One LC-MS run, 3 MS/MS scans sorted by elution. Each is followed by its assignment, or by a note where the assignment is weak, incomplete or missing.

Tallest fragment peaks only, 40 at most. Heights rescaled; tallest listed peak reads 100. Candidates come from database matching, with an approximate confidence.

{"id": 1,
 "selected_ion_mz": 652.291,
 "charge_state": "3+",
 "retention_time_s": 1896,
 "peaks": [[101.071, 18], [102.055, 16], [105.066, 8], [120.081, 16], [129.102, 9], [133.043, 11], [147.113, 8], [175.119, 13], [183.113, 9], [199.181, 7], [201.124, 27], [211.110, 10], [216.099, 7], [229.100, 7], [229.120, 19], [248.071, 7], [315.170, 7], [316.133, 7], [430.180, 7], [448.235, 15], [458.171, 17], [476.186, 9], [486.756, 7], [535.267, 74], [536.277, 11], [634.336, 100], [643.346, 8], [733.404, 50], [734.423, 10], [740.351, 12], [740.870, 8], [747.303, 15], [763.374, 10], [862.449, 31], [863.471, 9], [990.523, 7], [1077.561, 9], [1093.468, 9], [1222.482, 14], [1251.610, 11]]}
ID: EVSC[+57.0215]PMSSSQEVVSC[+57.0215]LR
Certainty: firm, 99%
Modified residues: carbamidomethylation on C4 and carbamidomethylation on C15
Peak identities: 634.336 [y5], 535.267 [y4], 733.404 [y6], 862.449 [y7], 201.124 [a2], 229.120 [b2], 101.071 [immonium Q], 458.171 [b4-H2O], 102.055 [a1], 448.235 [y3], 1222.482 [b11], 175.119 [y1], 740.351 [y13 2+], 1251.610 [y11], 133.043 [immonium C(cam)], 211.110 [b2-H2O], 476.186 [b4], 248.071 [internal SC[+57.0215]], 229.100 [internal PM], 486.756 [y8-H2O 2+], 216.099 [internal SQ], 316.133 [internal PMS], 990.523 [y8]

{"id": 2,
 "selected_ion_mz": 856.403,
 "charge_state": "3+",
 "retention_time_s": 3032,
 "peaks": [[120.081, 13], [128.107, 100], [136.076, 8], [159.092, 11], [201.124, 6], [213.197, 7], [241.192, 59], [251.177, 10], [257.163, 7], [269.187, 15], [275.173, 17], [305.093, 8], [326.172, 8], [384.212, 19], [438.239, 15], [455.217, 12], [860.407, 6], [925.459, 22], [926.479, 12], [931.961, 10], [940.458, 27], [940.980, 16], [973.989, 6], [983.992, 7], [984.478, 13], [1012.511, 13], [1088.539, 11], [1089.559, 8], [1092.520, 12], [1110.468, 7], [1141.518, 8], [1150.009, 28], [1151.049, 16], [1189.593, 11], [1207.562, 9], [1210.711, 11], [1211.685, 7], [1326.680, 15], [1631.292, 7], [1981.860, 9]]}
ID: [+42.0106]-ILDC[+57.0215]GSPDIEVHTYPFGWYQK
Certainty: good, 90%
Modified residues: acetylation on the N-terminus and carbamidomethylation on C4
Peak identities: 128.107 [a1], 241.192 [a2], 1150.009 [y19 2+], 940.458 [y15 2+], 925.459 [y7], 384.212 [b3], 275.173 [y2], 269.187 [b2], 438.239 [y3], 120.081 [immonium F], 455.217 [internal PDIE], 159.092 [immonium W], 1088.539 [y8], 251.177 [b2-H2O], 136.076 [immonium Y], 1141.518 [y19-NH3 2+], 326.172 [internal PDI], 305.093 [internal C[+57.0215]GS], 257.163 [y2-H2O]

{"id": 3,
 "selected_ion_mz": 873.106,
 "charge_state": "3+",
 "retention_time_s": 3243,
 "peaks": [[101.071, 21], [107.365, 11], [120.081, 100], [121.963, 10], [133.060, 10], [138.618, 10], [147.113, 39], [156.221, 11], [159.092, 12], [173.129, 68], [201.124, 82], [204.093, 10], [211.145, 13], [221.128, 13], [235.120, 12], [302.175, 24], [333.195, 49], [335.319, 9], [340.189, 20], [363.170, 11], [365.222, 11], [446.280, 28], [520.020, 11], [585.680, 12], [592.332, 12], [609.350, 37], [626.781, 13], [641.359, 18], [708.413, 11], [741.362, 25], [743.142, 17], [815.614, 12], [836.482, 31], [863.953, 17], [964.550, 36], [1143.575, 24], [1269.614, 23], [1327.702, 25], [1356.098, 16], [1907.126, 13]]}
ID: SLTPLEGTQDTFTNFQQVYLWK as its M+1 isotope
Certainty: fair, 65%
Could also be: SLTPLEGTQDTFTN[+0.9840]FQQVYLWK (speculative, 20%)
The extra dalton could be deamidation or an isotope peak.
Peak identities for the leading candidate: 120.081 [immonium F], 201.124 [b2], 173.129 [a2], 333.195 [y2], 147.113 [y1], 609.350 [y4], 964.550 [y7], 836.482 [y6], 446.280 [y3], 1143.575 [b11], 302.175 [b3], 101.071 [immonium Q], 340.189 [internal PLE], 641.359 [b6], 211.145 [internal PL], 159.092 [immonium W], 708.413 [y5], 363.170 [internal FTN]

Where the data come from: The sample derives from Homo sapiens. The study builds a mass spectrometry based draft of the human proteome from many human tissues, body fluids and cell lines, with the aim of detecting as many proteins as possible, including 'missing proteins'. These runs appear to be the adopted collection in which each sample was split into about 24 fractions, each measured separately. Digestion: trypsin. Fragment ions were generated by HCD.